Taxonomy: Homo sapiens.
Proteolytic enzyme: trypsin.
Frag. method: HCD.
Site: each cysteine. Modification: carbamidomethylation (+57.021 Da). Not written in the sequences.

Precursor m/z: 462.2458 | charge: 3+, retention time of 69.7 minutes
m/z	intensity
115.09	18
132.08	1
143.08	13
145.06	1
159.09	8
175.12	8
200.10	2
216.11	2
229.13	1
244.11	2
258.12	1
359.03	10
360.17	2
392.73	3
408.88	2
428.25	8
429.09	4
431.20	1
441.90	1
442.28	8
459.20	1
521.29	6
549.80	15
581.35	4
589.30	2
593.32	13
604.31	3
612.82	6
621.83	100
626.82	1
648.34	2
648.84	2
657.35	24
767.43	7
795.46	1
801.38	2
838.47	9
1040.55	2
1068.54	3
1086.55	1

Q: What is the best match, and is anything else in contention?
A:
* AAGSGWAWRPVAR | 99%

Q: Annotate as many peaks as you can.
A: 621.83 [y11++], 657.35 [y12++], 115.09 [a2], 549.80 [y9++], 143.08 [b2], 593.32 [y10++], 838.47 [y7-NH3], 442.28 [y4], 175.12 [y1], 159.09 [W immonium], 428.25 [y7++], 767.43 [y6-NH3], 521.29 [y8++], 612.82 [y11-H2O++], 581.35 [y5-NH3], 392.73 [y6++], 648.84 [y12-H2O++ M+1], 244.11 [int. GW], 648.34 [y12-H2O++], 200.10 [b3], 216.11 [int. GW-CO], 258.12 [int. WA], 145.06 [int. GS], 229.13 [y2-NH3]

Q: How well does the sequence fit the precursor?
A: The deviation from the calculated m/z of 462.2459 is -0.3 ppm.

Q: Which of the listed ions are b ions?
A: b2 and b3.

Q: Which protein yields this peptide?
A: Kelch domain-containing protein 9 (KLHDC9, Q8NEP7), residues 10 to 22.

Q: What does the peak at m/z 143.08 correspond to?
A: The peak at m/z 143.08 is assigned to b2, which represents the first 2 residues (AA), charge 1+.